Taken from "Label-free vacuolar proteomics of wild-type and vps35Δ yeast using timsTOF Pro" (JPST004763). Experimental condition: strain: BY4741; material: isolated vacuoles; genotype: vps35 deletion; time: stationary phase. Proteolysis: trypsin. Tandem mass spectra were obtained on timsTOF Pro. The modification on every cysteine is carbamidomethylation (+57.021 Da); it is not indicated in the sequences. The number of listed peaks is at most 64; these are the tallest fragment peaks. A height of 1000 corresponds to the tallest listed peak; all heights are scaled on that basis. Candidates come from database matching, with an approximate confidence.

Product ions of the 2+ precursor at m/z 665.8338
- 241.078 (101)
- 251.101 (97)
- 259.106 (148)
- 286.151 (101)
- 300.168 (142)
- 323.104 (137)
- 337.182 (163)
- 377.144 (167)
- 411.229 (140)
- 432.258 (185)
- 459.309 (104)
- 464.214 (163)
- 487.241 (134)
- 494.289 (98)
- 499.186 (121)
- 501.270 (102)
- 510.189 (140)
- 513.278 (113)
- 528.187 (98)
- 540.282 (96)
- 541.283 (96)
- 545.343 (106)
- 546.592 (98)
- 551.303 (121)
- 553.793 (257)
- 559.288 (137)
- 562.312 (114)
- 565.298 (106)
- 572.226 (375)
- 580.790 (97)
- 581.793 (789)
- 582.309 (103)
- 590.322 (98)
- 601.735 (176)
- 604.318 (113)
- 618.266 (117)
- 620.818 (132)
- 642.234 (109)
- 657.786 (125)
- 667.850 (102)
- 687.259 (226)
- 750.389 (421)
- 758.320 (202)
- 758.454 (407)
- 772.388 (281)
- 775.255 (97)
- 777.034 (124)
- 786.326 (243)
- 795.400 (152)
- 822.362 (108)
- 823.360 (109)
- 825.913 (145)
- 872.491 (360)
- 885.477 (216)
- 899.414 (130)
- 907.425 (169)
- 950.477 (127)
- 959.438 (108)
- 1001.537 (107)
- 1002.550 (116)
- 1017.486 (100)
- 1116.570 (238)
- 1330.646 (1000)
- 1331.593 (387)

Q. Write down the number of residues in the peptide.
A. Peptide length = 11 residues.

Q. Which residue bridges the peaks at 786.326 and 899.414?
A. Observed difference: 113.088. Matching residue: leucine or isoleucine (L/I). Residue mass: 113.084.

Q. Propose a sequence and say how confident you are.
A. VDDENNVIWVK (prob. 99%)

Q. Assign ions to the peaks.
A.
432.258: y3
501.270: y8^2
545.343: y4
687.259: b6
758.454: y6
786.326: b7
872.491: y7
899.414: b8
1001.537: y8
1116.570: y9

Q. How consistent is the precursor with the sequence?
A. Referenced to the computed m/z of 665.8355, the error is -2.6 ppm.

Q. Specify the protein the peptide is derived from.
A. Large ribosomal subunit protein uL3m (MRPL9, P31334), residues 239 to 249.

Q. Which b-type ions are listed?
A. b6, b7 and b8.